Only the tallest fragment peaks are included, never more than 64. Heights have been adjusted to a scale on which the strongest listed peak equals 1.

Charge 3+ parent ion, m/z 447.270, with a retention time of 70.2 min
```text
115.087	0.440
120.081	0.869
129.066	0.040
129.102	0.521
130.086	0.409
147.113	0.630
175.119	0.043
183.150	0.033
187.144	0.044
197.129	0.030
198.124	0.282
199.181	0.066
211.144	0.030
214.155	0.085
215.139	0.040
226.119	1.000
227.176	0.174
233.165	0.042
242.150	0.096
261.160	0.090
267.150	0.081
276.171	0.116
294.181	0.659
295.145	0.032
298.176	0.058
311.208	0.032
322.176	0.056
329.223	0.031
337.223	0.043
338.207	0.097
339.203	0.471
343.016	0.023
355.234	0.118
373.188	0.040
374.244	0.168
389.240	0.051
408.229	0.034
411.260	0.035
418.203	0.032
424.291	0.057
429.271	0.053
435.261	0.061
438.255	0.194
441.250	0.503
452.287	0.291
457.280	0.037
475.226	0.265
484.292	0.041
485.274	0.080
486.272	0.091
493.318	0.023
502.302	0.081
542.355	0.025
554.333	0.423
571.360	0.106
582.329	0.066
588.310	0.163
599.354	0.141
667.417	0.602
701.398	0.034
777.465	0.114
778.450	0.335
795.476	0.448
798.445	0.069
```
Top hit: ITTILPILGGGER, probability 90%
Modified residues: none; Calculated mass: 1338.7871 Da; Bonds covered: 8 of 12; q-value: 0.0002; Precursor neutral mass: 1338.788 Da; Order not shown by the fragments: I1-T2, T3-I4, G10-E12
Annotated peaks:
ion	m/z
y11-H2O^2	554.333
y5	475.226
y6	588.310
y8	798.445
b3-H2O	298.176
b4	429.271
a2	187.144
y1	175.119
b2	215.139
b4-H2O	411.260
y7	701.398
y4	418.203
b2-H2O	197.129
b5	542.355

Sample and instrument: For digestion, trypsin was used. MS instrument: Orbitrap Exploris 480 | fragmentation: HCD.